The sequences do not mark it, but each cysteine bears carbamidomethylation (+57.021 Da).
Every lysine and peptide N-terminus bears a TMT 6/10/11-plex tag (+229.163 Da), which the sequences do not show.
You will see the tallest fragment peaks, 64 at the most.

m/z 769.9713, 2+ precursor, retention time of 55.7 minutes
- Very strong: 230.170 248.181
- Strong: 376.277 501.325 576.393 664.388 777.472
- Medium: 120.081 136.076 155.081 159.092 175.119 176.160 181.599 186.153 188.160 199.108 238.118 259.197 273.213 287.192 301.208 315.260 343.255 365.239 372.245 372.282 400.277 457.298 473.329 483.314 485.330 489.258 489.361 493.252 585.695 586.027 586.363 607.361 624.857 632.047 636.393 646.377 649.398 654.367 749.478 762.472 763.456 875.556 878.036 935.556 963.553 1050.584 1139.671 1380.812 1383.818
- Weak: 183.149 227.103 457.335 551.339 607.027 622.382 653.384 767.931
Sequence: GLTYLWSLK
Confidence: 99%
Modified residues: only the fixed ones
Chemical formula: C69[13C]8H121N13[15N]2O17
Precursor mass error: +0.4 ppm
Bond coverage: 8 of 8
Neutral mass: 1537.928 Da
Residues the ladder does not order: none
Fragment ions: 136.076 is imm(Y); 159.092 is imm(W); 230.170 is tag ion; 259.197 is a1; 287.192 is b1; 372.282 is a2; 376.277 is y1; 400.277 is b2; 473.329 is a3; 483.314 is b3-H2O; 489.361 is y2; 501.325 is b3; 576.393 is y3; 636.393 is a4; 646.377 is b4-H2O; 664.388 is b4; 749.478 is a5; 762.472 is y4; 777.472 is b5; 875.556 is y5; 935.556 is a6; 963.553 is b6; 1050.584 is b7; 1139.671 is y7

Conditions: The sample was obtained from Rattus norvegicus. Sample details: material: whole brain. The peptides come from proteins digested with trypsin. Fragmentation: HCD; instrument: Orbitrap Fusion.